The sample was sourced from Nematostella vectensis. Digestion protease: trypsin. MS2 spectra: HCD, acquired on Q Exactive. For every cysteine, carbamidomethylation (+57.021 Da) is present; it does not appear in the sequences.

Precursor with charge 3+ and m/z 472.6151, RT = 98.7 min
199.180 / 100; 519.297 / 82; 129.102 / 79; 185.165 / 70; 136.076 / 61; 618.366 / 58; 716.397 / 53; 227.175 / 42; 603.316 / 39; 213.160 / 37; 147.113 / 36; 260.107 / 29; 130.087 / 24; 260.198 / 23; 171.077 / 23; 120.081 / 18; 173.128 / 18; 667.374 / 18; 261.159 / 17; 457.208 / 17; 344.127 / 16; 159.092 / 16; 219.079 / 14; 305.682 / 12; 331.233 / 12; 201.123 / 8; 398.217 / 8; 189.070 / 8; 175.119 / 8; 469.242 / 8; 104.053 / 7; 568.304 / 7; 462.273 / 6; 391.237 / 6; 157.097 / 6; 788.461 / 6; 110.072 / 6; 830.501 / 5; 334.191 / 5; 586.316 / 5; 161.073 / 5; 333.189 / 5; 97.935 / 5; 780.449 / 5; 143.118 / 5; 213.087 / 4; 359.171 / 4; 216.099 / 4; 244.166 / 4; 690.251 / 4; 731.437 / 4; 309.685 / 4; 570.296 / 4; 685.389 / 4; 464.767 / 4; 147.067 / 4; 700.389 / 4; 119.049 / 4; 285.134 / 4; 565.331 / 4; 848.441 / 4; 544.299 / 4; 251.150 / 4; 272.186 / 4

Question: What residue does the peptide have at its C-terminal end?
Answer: Lysine, symbol K.

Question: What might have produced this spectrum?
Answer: {"VLVTGGTGLVGMALK": 0.99}

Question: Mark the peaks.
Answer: {"104.053": "imm. M", "129.102": "y1-H2O", "130.087": "y1-NH3", "147.113": "y1", "185.165": "a2", "213.160": "b2", "216.099": "int. TGG", "260.107": "int. GMA", "260.198": "y2", "309.685": "y6(2+)", "331.233": "y3", "462.273": "y4", "464.767": "y10-H2O(2+)", "519.297": "y5", "544.299": "y12-NH3(2+)", "618.366": "y6", "667.374": "b8-H2O", "685.389": "b8"}